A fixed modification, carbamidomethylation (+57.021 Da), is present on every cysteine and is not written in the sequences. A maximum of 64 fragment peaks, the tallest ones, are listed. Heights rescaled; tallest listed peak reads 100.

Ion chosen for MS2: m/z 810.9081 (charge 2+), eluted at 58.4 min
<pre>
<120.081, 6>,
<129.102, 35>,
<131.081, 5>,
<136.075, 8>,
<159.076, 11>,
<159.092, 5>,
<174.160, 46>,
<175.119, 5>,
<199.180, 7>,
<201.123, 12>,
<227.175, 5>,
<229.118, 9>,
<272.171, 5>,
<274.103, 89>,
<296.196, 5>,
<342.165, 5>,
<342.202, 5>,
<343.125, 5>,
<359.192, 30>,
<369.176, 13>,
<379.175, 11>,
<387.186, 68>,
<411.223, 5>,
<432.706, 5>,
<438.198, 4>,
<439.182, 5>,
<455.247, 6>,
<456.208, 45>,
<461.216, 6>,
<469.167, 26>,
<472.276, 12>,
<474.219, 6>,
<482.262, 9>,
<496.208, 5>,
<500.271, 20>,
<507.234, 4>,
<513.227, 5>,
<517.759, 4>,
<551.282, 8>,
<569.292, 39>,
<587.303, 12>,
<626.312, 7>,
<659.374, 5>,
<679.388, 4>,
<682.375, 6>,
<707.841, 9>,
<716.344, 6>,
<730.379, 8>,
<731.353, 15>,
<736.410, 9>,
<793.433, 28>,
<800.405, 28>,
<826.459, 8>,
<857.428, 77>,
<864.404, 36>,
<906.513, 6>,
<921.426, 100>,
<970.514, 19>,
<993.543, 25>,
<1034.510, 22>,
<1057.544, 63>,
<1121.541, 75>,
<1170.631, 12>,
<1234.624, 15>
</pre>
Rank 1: SADLISIGPM[Oxidation]LQGM[Oxidation]R
Confidence in the match: 0.99
Formula: C67H117N19O23S2 | Calculated monoisotopic mass: 1619.8011 Da | Intensity explained: 70% | Backbone bonds with an ion: 10 of 14 | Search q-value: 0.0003 | Observed mass: 1619.802 Da
Assignments: y8+ = 921.43, b3+ = 274.10, y8-CH4SO+ = 857.43, y10+ = 1121.54, b4+ = 387.19, y10-CH4SO+ = 1057.54, b6-H2O+ = 569.29, y7+ = 864.40, a4+ = 359.19, y7-CH4SO+ = 800.41, y9+ = 1034.51, b5+ = 500.27, y9-CH4SO+ = 970.51, y11+ = 1234.62, b4-H2O+ = 369.18, b6+ = 587.30, int. IS = 201.12, y11-CH4SO+ = 1170.63, a5+ = 472.28, b2+ = 159.08, y3+ = 379.18, b5-H2O+ = 482.26, int. DL = 229.12, int. LI-CO = 199.18, y8++ = 461.22, b7-H2O+ = 682.38, y1+ = 175.12, y7++ = 432.71, int. DLI = 342.20, a2+ = 131.08, int. LI = 227.18, y4+ = 507.23, y9++ = 517.76

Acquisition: Protease: trypsin. What were the spectra measured on? Q Exactive HF.